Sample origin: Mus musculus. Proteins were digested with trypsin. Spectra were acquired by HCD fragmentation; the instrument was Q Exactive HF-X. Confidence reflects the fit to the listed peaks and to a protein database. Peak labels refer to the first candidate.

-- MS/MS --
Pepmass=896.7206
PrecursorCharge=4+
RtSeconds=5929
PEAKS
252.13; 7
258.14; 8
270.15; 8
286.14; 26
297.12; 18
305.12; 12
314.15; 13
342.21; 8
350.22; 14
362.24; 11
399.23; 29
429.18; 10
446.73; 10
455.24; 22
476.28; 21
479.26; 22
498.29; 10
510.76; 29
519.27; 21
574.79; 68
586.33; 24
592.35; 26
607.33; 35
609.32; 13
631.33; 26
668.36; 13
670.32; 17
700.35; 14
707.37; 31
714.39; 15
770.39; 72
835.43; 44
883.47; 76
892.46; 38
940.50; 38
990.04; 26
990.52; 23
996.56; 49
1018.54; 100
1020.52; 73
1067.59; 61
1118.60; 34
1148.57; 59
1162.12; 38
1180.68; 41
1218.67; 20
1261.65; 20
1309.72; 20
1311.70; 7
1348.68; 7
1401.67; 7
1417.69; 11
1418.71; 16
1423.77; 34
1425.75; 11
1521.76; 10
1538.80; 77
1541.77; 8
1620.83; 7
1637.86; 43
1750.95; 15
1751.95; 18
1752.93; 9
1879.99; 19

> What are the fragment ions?
362.24 -> y3 +SKK, 476.28 -> y4 +N, 607.33 -> y5 +M, 770.39 -> y6 +Y, 883.47 -> y7 +L, 996.56 -> y8 +I, 1067.59 -> y9 +A, 1180.68 -> y10 +L, 1309.72 -> y11 +E, 1423.77 -> y12 +N, 1538.80 -> y13 +D, 1637.86 -> y14 +V, 1750.95 -> y15 +L, 1879.99 -> y16 +E, 940.50 -> y16^2+, 990.04 -> y17^2+ +V, 1018.54 -> y18^2+ +G, 1118.60 -> y20^2+ +SI, 1162.12 -> y21^2+ +S, 1218.67 -> y22^2+ +L, 350.22 -> b3 +IVH, 479.26 -> b4 +E, 592.35 -> b5 +L, 707.37 -> b6 +D, 835.43 -> b7 +Q, 892.46 -> b8 +G, 446.73 -> b8^2+, 1020.52 -> b9 +Q, 510.76 -> b9^2+, 1148.57 -> b10 +Q, 574.79 -> b10^2+, 1261.65 -> b11 +L, 631.33 -> b11^2+, 1348.68 -> b12 +S, 1521.76 -> y13-17, 1620.83 -> y14-17, 1418.71 -> b13-17, 258.14 -> internal SIG, 286.14 -> internal GVE, 314.15 -> internal QGQ, 342.21 -> internal VEL, 399.23 -> internal IGVE, 1751.95 -> y15 iso1

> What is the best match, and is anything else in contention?
IVHELDQGQQLSSIGVELVDNELAILYMNSKK
Reliability: 0.99
Other candidates: n/a